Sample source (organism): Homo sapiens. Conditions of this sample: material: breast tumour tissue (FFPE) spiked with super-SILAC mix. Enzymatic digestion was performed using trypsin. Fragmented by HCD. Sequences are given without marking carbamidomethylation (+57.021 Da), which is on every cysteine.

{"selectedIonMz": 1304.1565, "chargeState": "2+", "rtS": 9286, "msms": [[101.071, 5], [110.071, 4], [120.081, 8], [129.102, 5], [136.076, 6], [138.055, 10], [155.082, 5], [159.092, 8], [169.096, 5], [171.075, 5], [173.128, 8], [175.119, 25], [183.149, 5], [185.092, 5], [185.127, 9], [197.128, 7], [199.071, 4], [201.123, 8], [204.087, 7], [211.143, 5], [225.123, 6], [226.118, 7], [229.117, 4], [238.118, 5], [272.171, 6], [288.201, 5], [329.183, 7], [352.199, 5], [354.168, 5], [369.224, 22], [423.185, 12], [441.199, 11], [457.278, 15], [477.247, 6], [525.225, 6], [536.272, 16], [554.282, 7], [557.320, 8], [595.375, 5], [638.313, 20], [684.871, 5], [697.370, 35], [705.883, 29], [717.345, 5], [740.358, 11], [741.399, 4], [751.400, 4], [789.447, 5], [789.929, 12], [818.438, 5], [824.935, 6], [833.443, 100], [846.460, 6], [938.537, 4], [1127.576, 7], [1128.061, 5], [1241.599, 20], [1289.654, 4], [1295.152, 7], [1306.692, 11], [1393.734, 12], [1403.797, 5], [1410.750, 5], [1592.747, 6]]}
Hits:
1) [-17.0265]-QLESLWSDSPAPPGPQAGPPSRPPR - 0.99
PTMs: cyclisation to pyroglutamate on the N-terminus; Formula: C116H175N33O36; Calculated mass: 2606.2877 Da; Precursor mass error: +4.1 ppm; Intensity explained: 65%; Cleavages seen: 12 of 24; Protein: RelA-associated inhibitor (PPP1R13L, Q8WUF5); Organism: Homo sapiens; Observed mass: 2606.298 Da
Labelled peaks: 101.071 -> imm. Q; 155.082 -> int PG; 159.092 -> imm. W; 169.096 -> int PA; 173.128 -> int SL-CO; 175.119 -> y(1); 185.092 -> int SP; 197.128 -> a(2); 201.123 -> int SL; 225.123 -> b(2); 226.118 -> int PQ; 272.171 -> y(2); 352.199 -> y(3)-NH3; 354.168 -> b(3); 369.224 -> y(3); 423.185 -> b(4)-H2O; 441.199 -> b(4); 477.247 -> int PPGPQ; 536.272 -> b(5)-H2O; 554.282 -> b(5); 697.370 -> y(14)-NH3^2; 705.883 -> y(14)^2; 740.358 -> b(6); 741.399 -> y(15)^2; 789.929 -> y(16)^2; 824.935 -> y(17)-NH3^2; 833.443 -> y(17)^2; 846.460 -> y(8)-NH3; 1127.576 -> y(22)^2; 1295.152 -> p-H2O^2; 1393.734 -> y(14)-NH3; 1410.750 -> y(14)